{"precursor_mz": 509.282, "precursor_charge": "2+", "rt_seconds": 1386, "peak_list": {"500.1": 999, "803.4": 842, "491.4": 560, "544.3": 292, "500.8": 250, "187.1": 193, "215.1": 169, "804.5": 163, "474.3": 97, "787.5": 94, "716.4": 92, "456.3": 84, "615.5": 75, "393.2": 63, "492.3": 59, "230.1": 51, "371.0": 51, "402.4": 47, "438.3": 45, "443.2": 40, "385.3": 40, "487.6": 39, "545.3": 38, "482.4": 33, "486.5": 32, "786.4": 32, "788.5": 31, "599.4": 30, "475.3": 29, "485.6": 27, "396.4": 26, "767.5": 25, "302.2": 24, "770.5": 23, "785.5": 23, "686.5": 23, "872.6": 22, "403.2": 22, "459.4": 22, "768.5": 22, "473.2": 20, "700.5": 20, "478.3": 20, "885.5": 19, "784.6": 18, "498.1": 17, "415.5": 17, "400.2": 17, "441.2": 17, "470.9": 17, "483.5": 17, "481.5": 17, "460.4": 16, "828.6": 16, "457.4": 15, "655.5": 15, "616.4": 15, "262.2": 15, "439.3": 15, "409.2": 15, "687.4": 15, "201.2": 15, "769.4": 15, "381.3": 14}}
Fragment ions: y5 = 544.3; y6 = 615.5; y7 = 716.4; y8 = 803.4; y8^2 = 402.4; b2 = 215.1; b3 = 302.2; b4 = 403.2; b5 = 474.3; y8-H2O = 785.5; y8-NH3 = 786.4; b4-H2O = 385.3; b5-H2O = 456.3; a2 = 187.1; p-H2O^2 = 500.1; b5-H2O 13C = 457.4; b5 13C = 475.3; y5 13C = 545.3; y6 13C = 616.4; y8 13C = 804.5
Proposed sequence: TLSTAPSVNK (strong, 90%)
Formula: C43H76N12O16
Matched intensity: 63%
Bond coverage: 4 of 9
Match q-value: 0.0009
Measured neutral mass: 1016.549 Da

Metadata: This one is from Clostridioides difficile 050-P50-2011. Cells lysed by sonication in urea/thiourea/CHAPS buffer, acetone precipitation, SDS-PAGE with lanes cut into 10 slices, in-gel trypsin digestion; nanoLC (self-packed C18, 80 min acetic acid/acetonitrile gradient) on an Orbitrap Elite. Experimental condition: material: cells (cytoplasmic proteome); genotype: wild type; treatment: low iron; dose: 0.2 µM iron; time: exponential growth phase; medium: Clostridium difficile minimal medium (CDMM). Digestion was done with trypsin. For these measurements the instrument was LTQ Orbitrap Elite and fragmentation was done by CID. Fragment masses are of low resolution, good to about 0.5 m/z.